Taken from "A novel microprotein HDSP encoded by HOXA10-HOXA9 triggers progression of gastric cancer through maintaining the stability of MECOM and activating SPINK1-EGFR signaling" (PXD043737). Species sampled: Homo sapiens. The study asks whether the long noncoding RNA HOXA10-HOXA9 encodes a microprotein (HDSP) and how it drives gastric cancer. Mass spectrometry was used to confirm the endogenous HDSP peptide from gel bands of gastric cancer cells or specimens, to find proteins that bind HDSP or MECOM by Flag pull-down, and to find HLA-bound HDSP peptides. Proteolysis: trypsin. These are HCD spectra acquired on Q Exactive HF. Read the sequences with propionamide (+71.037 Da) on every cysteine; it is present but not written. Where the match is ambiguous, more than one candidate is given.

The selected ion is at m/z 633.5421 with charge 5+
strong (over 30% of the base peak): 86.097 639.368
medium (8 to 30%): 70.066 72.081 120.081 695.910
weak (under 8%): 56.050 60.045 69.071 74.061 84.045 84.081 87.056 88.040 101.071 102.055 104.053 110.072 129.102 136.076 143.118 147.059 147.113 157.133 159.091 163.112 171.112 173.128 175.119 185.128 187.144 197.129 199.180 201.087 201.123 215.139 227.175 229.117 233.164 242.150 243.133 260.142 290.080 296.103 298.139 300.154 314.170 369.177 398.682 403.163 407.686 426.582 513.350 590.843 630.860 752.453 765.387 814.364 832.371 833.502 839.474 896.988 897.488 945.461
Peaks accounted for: 175.119 y(1) +R; 513.350 y(4) +KPL; 590.843 y(10)²⁺; 639.368 y(11)²⁺ +P; 426.582 y(11)³⁺; 695.910 y(12)²⁺ +L; 752.453 y(13)²⁺ +I; 839.474 y(14)²⁺ +C; 896.988 y(15)²⁺ +D; 832.371 b(9); 945.461 b(10) +L; 630.860 y(11)-NH3²⁺; 814.364 b(9)-H2O; 407.686 b(9)-H2O²⁺; 157.133 internal-AL-CO; 185.128 internal-AL; 187.144 internal-TL-CO; 197.129 internal-TL-H2O; 199.180 internal-LL-CO; 201.087 internal-EA; 201.123 internal-LD-CO; 215.139 internal-TL; 227.175 internal-LL; 229.117 internal-LD; 243.133 internal-LE; 290.080 internal-DC; 300.154 internal-ALD; 314.170 internal-LEA; 403.163 internal-LDC; 60.045 imm S; 70.066 imm P; 74.061 imm T; 84.045 imm E-H2O; 84.081 imm K-NH3; 86.097 imm L/I; 87.056 imm N; 88.040 imm D; 102.055 imm E; 897.488 y(15)²⁺ M+1
Interpretation: KDGNASGTTLLEALDCILPPTRPTDKPLR
Reliability: fairly high
Competing matches: -
Modifications: only the fixed ones
Molecular formula: C136H231N39O45S
Mass error: +1.1 ppm
Intensity explained: 76%
Bond coverage: 10 of 28
Precursor neutral mass: 3162.674 Da
Residues the ladder does not order: K1-T9, L11-L14, P20-D25, K26-L28